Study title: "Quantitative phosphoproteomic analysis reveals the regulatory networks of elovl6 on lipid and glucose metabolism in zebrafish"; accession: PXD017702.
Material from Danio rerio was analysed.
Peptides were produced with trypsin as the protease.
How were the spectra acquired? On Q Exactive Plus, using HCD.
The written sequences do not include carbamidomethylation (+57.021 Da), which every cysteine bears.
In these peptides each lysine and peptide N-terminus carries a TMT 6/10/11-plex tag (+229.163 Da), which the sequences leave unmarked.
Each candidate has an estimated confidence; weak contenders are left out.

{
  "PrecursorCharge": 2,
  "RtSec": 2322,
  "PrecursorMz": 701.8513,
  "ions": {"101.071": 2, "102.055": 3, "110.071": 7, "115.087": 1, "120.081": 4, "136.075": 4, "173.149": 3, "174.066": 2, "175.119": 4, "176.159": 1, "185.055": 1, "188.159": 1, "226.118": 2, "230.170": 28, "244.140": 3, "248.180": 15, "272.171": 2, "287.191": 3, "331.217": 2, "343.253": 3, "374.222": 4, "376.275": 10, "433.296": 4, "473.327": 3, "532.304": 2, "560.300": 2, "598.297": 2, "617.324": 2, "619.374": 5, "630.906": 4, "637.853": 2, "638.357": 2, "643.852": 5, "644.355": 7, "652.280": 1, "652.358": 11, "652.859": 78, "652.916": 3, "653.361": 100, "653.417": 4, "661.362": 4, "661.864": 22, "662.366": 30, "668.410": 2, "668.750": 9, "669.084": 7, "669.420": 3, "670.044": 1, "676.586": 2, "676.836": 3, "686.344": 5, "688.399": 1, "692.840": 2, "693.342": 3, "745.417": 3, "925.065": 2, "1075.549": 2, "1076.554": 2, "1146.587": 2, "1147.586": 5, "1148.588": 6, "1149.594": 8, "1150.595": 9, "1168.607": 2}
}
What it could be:
- GSWGS(ph)WGK (99%)
Theoretical neutral mass: 1401.6848 Da | Error: +2.3 ppm | Intensity explained: 53% | Bond coverage: 7 of 7 | Protein match: Eukaryotic translation initiation factor 4 gamma 1a isoform X1 (eif4g1a, A0A8M3B020) | Species: Danio rerio | Measured neutral mass: 1401.688 Da | Residues whose order the peaks leave open: none
Peak annotations: whole tag = 230.170; b1 = 287.191; b2 = 374.222; y1 = 376.275; y2 = 433.296; a3 = 532.304; b3 = 560.300; b4 = 617.324; y3 = 619.374; p-H3PO4^2+ = 652.859; p-H3PO4^2+ iso1 = 653.361; b5-H3PO4 = 686.344; y4-H3PO4 = 688.399; p-H2O^2+ = 692.840; p-H2O^2+ iso1 = 693.342; y5-H3PO4 = 745.417